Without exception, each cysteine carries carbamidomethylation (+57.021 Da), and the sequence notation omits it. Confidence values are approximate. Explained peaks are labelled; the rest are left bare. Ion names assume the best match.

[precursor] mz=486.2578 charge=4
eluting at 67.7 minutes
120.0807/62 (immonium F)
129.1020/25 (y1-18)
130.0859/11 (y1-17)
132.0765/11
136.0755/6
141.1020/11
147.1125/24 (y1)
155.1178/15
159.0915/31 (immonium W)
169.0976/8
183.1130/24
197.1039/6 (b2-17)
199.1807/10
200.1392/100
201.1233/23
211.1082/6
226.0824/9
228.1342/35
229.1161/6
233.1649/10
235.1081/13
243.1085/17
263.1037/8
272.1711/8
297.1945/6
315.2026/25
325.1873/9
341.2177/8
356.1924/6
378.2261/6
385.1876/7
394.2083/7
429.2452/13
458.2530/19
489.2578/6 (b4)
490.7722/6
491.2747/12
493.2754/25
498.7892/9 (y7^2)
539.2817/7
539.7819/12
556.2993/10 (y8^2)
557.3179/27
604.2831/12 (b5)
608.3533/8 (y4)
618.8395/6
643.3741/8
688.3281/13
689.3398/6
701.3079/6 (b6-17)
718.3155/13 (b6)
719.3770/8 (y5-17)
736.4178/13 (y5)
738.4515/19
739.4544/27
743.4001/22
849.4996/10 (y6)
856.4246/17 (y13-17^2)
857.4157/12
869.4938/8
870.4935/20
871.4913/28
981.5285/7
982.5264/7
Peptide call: GRFQDNLDFIQWFKK (confidence 0.90)
PTMs: none
Molecular formula: C92H132N24O23
Precursor error: +6.4 ppm
Intensity explained: 28%
Order not fixed by the main ion series: G1-Q4, W12-K14

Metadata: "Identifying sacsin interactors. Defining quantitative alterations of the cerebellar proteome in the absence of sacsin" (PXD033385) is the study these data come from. The study covers Homo sapiens and Mus musculus. Recorded for this sample: strain: C57BL/6; material: cerebellum; genotype: wild type; extract: whole tissue lysate (8 M urea); method: Orbitrap Exploris 480. The sample was digested using trypsin. The data were collected using HCD fragmentation.